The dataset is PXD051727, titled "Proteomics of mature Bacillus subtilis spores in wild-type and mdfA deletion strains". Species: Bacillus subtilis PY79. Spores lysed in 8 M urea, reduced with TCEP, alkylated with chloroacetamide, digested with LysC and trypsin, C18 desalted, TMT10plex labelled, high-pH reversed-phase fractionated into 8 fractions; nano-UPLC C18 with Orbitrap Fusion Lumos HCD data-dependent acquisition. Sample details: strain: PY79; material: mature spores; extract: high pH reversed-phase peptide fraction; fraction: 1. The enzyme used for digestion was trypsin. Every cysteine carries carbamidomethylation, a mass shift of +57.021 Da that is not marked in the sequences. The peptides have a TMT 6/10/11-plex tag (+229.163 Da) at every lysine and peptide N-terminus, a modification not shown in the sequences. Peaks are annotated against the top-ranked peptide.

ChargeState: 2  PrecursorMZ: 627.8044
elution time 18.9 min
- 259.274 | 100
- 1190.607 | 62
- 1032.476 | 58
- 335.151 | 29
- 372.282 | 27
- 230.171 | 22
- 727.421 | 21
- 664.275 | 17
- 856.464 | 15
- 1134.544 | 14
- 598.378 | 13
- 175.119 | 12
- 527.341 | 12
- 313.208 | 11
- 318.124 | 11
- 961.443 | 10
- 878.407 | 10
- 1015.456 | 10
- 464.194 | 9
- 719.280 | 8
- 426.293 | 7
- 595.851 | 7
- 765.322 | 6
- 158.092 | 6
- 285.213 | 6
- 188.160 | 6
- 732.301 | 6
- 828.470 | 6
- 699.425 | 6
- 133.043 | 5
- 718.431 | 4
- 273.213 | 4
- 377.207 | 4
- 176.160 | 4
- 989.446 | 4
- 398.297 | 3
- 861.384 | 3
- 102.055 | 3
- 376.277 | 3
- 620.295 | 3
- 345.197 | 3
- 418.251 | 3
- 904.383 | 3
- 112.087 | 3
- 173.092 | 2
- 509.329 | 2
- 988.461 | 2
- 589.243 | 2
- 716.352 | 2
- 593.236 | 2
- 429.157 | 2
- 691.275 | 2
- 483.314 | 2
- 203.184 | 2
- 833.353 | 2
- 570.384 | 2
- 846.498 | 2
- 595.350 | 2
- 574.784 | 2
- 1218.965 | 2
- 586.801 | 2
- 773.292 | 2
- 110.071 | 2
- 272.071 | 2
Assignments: 102.06 (imm. E); 112.09 (imm. R-NH3); 133.04 (imm. C(cam)); 158.09 (y1-NH3); 175.12 (y1); 230.17 (cleaved tag); 318.12 (y2-NH3); 335.15 (y2); 377.21 (b1); 426.29 (b2-CH4SO); 464.19 (y3); 527.34 (b3-CH4SO); 593.24 (y4); 598.38 (b4-CH4SO); 664.28 (y5); 727.42 (b5-CH4SO); 765.32 (y6); 856.46 (b6-CH4SO); 861.38 (y7-NH3); 878.41 (y7)
Top candidate: M[Oxidation]ITAEECR
Match confidence: confident, 99%
Modified residues: oxidation on M1
Molecular formula: C47[13C]4H88N13[15N]O18S2
Precursor mass error: -0.4 ppm
Bond coverage: 7 of 7
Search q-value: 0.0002
Protein: Uncharacterized protein YxbB (yxbB, P46326)
Protein's organism: Bacillus subtilis
Order not shown by the fragments: none